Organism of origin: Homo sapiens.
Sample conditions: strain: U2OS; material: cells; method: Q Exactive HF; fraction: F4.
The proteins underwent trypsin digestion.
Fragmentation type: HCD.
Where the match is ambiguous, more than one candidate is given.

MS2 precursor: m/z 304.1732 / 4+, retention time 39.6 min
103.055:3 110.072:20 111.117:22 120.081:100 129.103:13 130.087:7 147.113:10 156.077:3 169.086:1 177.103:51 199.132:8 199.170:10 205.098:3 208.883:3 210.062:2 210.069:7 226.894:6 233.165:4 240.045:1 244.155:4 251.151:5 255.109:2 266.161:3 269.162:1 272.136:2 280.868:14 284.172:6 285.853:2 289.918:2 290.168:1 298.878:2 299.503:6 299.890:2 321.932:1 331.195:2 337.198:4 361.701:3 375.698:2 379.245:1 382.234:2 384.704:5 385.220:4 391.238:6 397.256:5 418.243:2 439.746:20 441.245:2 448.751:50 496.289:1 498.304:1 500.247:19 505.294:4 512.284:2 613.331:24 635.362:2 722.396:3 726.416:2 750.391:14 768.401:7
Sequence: GFIDRLDLHK (confidence 99%)
Modified residues: none | Elemental formula: C55H88N16O15 | Monoisotopic mass: 1212.6615 Da | Error: +1.8 ppm | Matched intensity: 69% | Cleavages seen: 8 of 9 | Species: Homo sapiens | Neutral mass: 1212.664 Da | Residues whose order the peaks leave open: R5-L6
Fragment matches: 147.113 y1 +K, 284.172 y2 +H, 397.256 y3 +L, 199.132 y3²⁺, 512.284 y4 +D, 391.238 y6²⁺ +RL, 448.751 y7²⁺ +D, 299.503 y7³⁺, 505.294 y8²⁺ +I, 337.198 y8³⁺, 289.918 y9⁴⁺ +F, 205.098 b2 +GF, 129.103 y1-H2O, 130.087 y1-NH3, 266.161 y2-H2O, 379.245 y3-H2O, 382.234 y6-H2O²⁺, 439.746 y7-H2O²⁺, 496.289 y8-H2O²⁺, 177.103 a2, 251.151 internal LH, 272.136 internal DR, 385.220 internal IDR, 498.304 internal IDRL, 500.247 internal DRLD, 110.072 imm(H), 120.081 imm(F), 290.168 y9⁴⁺ iso1